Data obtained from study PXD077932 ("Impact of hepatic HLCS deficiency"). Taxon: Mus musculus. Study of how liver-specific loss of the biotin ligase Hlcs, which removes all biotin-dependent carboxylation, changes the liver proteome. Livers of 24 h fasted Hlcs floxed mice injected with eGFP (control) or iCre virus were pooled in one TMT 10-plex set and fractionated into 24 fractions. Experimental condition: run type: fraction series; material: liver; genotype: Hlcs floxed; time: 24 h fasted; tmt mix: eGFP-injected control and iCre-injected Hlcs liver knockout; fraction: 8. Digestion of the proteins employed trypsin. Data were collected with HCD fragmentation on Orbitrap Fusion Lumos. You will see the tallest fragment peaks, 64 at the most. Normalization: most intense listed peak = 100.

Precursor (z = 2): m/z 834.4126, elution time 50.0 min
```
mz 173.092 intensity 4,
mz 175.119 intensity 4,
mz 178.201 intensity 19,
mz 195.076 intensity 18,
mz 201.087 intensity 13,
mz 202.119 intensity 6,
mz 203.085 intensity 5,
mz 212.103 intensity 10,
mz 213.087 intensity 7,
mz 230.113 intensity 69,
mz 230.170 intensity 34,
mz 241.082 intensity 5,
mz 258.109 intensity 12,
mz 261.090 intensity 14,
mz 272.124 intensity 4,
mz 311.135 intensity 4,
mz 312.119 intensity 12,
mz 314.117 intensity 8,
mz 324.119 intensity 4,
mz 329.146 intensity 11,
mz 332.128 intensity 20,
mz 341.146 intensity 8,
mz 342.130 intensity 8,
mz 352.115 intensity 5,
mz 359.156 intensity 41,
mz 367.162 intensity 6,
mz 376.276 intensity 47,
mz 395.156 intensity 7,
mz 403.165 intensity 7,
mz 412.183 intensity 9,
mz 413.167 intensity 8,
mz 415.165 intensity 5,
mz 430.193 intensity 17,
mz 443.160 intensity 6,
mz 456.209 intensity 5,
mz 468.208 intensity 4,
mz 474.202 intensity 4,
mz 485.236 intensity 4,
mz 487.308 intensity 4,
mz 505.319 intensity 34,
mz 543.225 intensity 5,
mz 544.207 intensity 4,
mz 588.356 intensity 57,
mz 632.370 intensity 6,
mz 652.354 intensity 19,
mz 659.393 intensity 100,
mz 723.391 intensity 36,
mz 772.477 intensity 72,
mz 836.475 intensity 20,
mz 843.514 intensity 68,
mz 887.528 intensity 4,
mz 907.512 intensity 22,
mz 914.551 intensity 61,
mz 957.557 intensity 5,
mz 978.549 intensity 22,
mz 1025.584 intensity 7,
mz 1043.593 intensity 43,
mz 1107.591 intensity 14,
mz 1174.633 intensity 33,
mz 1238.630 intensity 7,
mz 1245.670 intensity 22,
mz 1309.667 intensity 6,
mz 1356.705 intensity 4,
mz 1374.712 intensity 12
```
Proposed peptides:
* TQEAMEAALAM(ox)EK(tmt), firm, 99%
Mods: oxidation on M11 and a TMT 6/10/11-plex tag on K13; Chemical formula: C66[13C]4H119N16[15N]O25S2; Calculated mass: 1666.8109 Da; Precursor error: -0.2 ppm; Explained intensity: 85%; Bonds covered: 11 of 12; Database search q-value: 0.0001; Precursor neutral mass: 1666.811 Da; Order not fixed by the main ion series: T1-Q2
Fragment annotation: {"y4-CH4SO": 659.393, "y5-CH4SO": 772.477, "b2": 230.113, "y6-CH4SO": 843.514, "y7-CH4SO": 914.551, "y3-CH4SO": 588.356, "y1": 376.276, "y8-CH4SO": 1043.593, "b3": 359.156, "y4": 723.391, "cleaved tag": 230.170, "y2": 505.319, "y9-CH4SO": 1174.633, "y6": 907.512, "y10-CH4SO": 1245.670, "y7": 978.549, "internal-EAM": 332.128, "y5": 836.475, "y3": 652.354, "b4": 430.193, "y8": 1107.591, "y11-CH4SO": 1374.712, "internal-QEA": 329.146, "b2-H2O": 212.103, "b4-H2O": 412.183, "b3-H2O": 341.146, "internal-EAM-H2O": 314.117, "b4-NH3": 413.167, "b3-NH3": 342.130, "y9": 1238.630, "internal-AMEA": 403.165, "b2-NH3": 213.087, "y10": 1309.667, "a2": 202.119, "b5-H2O": 543.225, "internal-QEA-H2O": 311.135, "internal-EAA": 272.124, "b5-NH3": 544.207, "y2-H2O": 487.308}